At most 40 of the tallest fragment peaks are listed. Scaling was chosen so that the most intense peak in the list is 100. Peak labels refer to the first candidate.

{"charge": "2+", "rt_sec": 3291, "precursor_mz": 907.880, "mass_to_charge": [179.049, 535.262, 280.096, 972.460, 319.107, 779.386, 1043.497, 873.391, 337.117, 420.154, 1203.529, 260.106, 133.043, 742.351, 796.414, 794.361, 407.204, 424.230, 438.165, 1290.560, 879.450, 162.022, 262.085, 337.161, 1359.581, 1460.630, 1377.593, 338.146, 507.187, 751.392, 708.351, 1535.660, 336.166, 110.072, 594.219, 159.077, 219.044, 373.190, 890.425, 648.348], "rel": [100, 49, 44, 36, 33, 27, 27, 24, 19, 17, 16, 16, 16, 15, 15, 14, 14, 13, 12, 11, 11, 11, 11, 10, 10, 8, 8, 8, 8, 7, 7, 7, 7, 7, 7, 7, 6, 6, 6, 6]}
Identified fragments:
y1 179.049
y2 280.096
y3 337.117
y4 438.165
b7 742.351
b8 873.391
b9 972.460
b10 1043.497
b11 1203.529
b12 1290.560
b13 1377.593
b15 1535.660
y2-H2O 262.085
y3-H2O 319.107
y4-H2O 420.154
y5-H2O 507.187
y6-H2O 594.219
b13-H2O 1359.581
b14-H2O 1460.630
internal TG 159.077
imm H 110.072
imm C(cam) 133.043
Peptide: LSEAGFHMVAC[+57.0215]SSTGTC[+57.0215] (99%)
Mods: carbamidomethylation on C11 and carbamidomethylation on C17; Chemical formula: C73H115N21O27S3; Theoretical neutral mass: 1813.7433 Da; Share of listed intensity explained: 65%; Observed mass: 1813.745 Da; Stretches of unproven order: L1-H7

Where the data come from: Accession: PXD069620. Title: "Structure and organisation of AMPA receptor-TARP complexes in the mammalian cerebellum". The sample derives from Sus scrofa domesticus. Synaptosomes were solubilised in digitonin or LMNG, with optional anti-GluA2 pre-depletion, then GluA4 complexes were purified by nanobody. Eluates were reduced, alkylated and trypsin-digested, then desalted on stage tips. Nano-LC C18 Q Exactive Plus DDA top15; MaxQuant LFQ/iBAQ. Conditions of this sample: material: cerebellar synaptosome AMPA receptor complexes; treatment: GluA4 nanobody (Nb74) pull-down. Proteins were subjected to digestion with trypsin. Fragmentation by HCD; spectra measured on Q Exactive Plus.